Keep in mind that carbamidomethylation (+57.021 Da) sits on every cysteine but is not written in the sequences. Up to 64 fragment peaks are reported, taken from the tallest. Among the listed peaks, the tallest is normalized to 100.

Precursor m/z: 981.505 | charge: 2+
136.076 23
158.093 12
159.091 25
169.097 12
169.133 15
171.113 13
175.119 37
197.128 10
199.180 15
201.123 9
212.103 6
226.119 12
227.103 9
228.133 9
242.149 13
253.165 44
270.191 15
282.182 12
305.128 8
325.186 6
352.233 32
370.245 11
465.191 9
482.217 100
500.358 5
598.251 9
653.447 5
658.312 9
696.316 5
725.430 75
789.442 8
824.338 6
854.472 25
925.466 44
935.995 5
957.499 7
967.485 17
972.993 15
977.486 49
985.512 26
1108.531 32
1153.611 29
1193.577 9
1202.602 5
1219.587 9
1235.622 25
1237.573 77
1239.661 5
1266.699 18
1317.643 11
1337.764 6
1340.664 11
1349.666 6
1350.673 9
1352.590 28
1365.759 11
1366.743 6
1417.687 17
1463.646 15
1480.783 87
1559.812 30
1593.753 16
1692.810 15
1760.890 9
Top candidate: IRVLQDEMPAIVDCFR [0.99]
Mods: only the fixed ones
Formula: C85H140N24O25S2
Monoisotopic mass: 1960.9863 Da
Matched intensity: 65%
Bonds covered: 11 of 15
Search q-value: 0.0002
Residues the ladder does not order: I1-R2, L4-Q5, P9-A10, C14-F15
Fragment matches: 175.119 is y1+ +R, 482.217 is y3+ +CF, 696.316 is y5+ +VD, 977.486 is y8+ +PAI, 1108.531 is y9+ +M, 1237.573 is y10+ +E, 1352.590 is y11+ +D, 1593.753 is y13+ +LQ, 1692.810 is y14+ +V, 270.191 is b2+ +IR, 725.430 is b6+, 854.472 is b7+ +E, 985.512 is b8+ +M, 1153.611 is b10+ +PA, 1266.699 is b11+ +I, 1365.759 is b12+ +V, 1480.783 is b13+ +D, 158.093 is y1-NH3+, 465.191 is y3-NH3+, 1463.646 is y12-NH3+, 253.165 is b2-NH3+, 352.233 is b3-NH3+, 1337.764 is a12+, 972.993 is precursor-NH3++, 169.097 is int. PA, 242.149 is int. LQ, 282.182 is int. PAI

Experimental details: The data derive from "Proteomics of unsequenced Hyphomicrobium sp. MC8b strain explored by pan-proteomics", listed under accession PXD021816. The sample was sourced from Hyphomicrobium sp. MC8b. The sample was digested using trypsin. Source instrument: Q Exactive HF.